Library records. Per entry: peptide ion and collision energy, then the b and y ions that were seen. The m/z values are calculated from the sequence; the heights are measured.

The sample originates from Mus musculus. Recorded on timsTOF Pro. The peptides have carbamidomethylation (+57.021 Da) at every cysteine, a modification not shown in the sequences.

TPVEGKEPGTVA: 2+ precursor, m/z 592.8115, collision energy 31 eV
298.176	85 b3
444.245	67 y5
612.335	37 b6
701.383	37 y7
741.378	61 b7
758.404	85 y8
887.447	93 y9
986.515	96 y10
996.500	100 b10

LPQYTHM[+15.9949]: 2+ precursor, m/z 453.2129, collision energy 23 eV
303.112	44 y2
339.203	56 b3
404.160	25 y3
567.223	75 y4
695.282	64 y5
740.373	27 b6
792.334	100 y6

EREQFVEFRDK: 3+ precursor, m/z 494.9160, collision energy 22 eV
345.664	65 b5 2+
347.680	38 y5 2+
395.198	32 b6 2+
397.214	44 y6 2+
415.194	24 b3
470.748	29 y7 2+
543.252	100 b4
565.309	38 y4
668.818	39 b10 2+
677.349	39 y10 2+
690.321	56 b5
694.352	84 y5
789.389	14 b6
793.420	38 y6
918.432	26 b7
940.489	20 y7

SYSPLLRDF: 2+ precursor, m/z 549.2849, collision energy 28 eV
338.135	90 b3
437.214	100 y3
550.298	30 y4
661.356	13 b6
663.382	94 y5
760.435	91 y6
847.467	73 y7
1010.531	25 y8

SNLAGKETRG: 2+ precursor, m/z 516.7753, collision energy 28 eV
315.166	98 b3
333.188	86 y3
386.203	60 b4
443.225	50 b5
462.231	68 y4
571.320	52 b6
590.326	76 y5
647.347	100 y6
700.362	43 b7
718.384	66 y7
831.468	69 y8

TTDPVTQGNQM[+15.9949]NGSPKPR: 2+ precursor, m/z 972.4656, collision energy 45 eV
318.130	64 b3
415.182	82 b4
497.319	100 y4
514.251	92 b5
584.352	57 y5
615.298	45 b6
641.373	34 y6
743.357	94 b7
755.416	33 y7

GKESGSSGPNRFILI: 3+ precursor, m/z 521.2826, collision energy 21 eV
358.270	27 y3
402.198	8 b4
436.771	28 y7 2+
529.255	35 b11 2+
546.252	20 b6
602.789	43 b12 2+
633.284	7 b7
659.331	79 b13 2+
661.440	20 y5
690.305	6 b8
715.873	100 b14 2+
775.482	20 y6
787.358	20 b9
872.535	18 y7
929.557	13 y8
1016.589	14 y9

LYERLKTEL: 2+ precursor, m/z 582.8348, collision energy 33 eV
362.192	65 y3
406.197	36 b3
490.287	65 y4
562.298	53 b4
603.371	29 y5
675.382	100 b5
759.472	22 y6
803.477	96 b6
888.515	100 y7
904.525	31 b7
1033.568	48 b8
1051.578	48 y8

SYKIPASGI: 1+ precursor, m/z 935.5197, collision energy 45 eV
379.198	53 b3
444.245	62 y5
492.282	76 b4
557.329	81 y6
589.334	42 b5
660.372	100 b6
685.424	91 y7
747.404	58 b7
804.425	26 b8

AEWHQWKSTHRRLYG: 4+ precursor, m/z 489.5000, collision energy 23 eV
352.187	9 y3
451.751	60 y7 2+
495.267	100 y8 2+
524.225	45 b4
559.315	39 y9 2+
652.355	43 y10 2+
664.389	47 y5
716.384	84 y11 2+
784.913	54 y12 2+
838.363	22 b6
877.953	41 y13 2+
942.474	13 y14 2+

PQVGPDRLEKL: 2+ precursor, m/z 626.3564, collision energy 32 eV
325.187	35 b3
382.208	25 b4
389.239	19 y3
502.324	25 y4
594.288	12 b6
658.425	14 y5
750.389	52 b7
773.452	17 y6
863.473	15 b8
870.504	20 y7
927.526	54 y8
992.516	21 b9
1026.594	100 y9

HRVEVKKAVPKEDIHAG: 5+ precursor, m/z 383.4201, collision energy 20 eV
321.148	56 y6 2+
375.224	58 b6 2+
393.236	41 b3
397.219	38 y4
433.722	100 y8 2+
474.791	58 b8 2+
483.256	49 y9 2+
512.246	25 y5
522.278	53 b4
524.325	59 b9 2+
572.851	38 b10 2+
582.822	26 y11 2+
621.347	35 b5
641.289	33 y6
749.442	16 b6
769.384	37 y7
866.437	20 y8
1047.642	28 b9

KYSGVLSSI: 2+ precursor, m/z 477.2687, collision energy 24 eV
306.166	70 y3
379.198	29 b3
419.250	44 y4
436.219	32 b4
518.318	5 y5
535.287	30 b5
648.372	49 b6
662.372	26 y7
735.404	100 b7
822.436	33 b8

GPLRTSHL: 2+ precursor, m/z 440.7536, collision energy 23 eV
356.193	55 y3
424.267	41 b4
457.241	64 y4
525.314	50 b5
612.346	100 b6
613.342	62 y5
726.426	53 y6
749.405	62 b7
823.478	60 y7